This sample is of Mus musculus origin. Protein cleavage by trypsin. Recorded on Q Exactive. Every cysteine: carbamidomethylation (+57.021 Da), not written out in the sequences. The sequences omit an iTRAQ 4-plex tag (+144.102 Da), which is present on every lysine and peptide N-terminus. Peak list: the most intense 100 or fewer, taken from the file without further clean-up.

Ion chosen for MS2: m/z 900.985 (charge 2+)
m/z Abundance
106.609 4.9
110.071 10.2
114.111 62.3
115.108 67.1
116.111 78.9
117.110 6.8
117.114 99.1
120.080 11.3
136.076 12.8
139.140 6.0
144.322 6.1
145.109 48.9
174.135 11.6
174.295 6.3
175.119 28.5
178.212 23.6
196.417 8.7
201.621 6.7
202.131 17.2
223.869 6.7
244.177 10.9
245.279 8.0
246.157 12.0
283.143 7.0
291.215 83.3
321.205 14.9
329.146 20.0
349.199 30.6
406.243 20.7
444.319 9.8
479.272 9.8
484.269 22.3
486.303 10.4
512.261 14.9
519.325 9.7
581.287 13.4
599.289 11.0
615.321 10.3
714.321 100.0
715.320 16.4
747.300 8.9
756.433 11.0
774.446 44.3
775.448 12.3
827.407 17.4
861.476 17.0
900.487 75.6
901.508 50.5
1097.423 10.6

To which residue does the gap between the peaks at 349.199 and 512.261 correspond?
A gap of 163.062 fits tyrosine (Y), residue mass 163.063.

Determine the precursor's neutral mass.
1799.955 Da [(m/z − 1.00728) × 2].

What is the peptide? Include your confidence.
- GFYSDILSPGTLDK (99%)

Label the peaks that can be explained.
291.215: y1 +K; 406.243: y2 +D; 519.325: y3 +L; 774.446: y6 +PGT; 861.476: y7 +S; 202.131: b1 +G; 349.199: b2 +F; 512.261: b3 +Y; 599.289: b4 +S; 714.321: b5 +D; 827.407: b6 +I; 756.433: y6-H2O; 479.272: y8-NH3(2+); 581.287: b4-H2O; 174.135: a1; 321.205: a2; 484.269: a3; 120.080: imm(F); 136.076: imm(Y); 145.109: whole tag; 114.111: tag reporter; 115.108: tag reporter; 116.111: tag reporter; 117.110: tag reporter; 117.114: tag reporter; 715.320: b5 iso1; 775.448: y6 iso1

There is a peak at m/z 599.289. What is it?
The annotation at m/z 599.289 is b4, which stands for the first 4 residues (GFYS), charge 1+.